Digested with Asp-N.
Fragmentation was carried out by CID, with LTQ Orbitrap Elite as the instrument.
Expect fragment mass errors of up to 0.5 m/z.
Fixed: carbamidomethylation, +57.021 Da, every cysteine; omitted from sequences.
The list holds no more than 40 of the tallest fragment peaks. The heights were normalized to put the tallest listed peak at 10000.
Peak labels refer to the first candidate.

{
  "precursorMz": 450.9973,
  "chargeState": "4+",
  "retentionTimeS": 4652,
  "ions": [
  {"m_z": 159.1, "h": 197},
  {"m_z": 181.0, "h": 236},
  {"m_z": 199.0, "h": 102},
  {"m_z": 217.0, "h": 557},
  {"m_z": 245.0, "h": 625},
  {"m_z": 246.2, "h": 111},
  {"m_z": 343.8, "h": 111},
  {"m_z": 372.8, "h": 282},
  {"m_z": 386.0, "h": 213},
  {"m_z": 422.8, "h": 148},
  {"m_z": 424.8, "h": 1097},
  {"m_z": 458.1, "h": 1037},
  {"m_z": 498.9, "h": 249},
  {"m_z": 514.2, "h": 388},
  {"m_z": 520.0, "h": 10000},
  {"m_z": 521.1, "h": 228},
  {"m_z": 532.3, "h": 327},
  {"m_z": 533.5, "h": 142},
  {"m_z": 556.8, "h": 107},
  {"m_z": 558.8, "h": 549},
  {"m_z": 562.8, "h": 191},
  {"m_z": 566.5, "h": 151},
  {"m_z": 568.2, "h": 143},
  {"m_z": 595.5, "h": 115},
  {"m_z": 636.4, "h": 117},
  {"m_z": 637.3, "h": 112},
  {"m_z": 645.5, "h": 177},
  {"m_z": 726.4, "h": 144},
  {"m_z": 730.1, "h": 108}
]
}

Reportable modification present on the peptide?
No reportable modification.

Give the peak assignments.
y5+ 532.3, y10++ 558.8, y10+++ 372.8, y11+++ +R 424.8, y12+++ +V 458.1, y13+++ +W 520.0, b2+ +DE 245.0, a2+ 217.0, y5+ isotope 533.5

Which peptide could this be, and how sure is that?
1. DEWVRPELMISAKKV | 0.99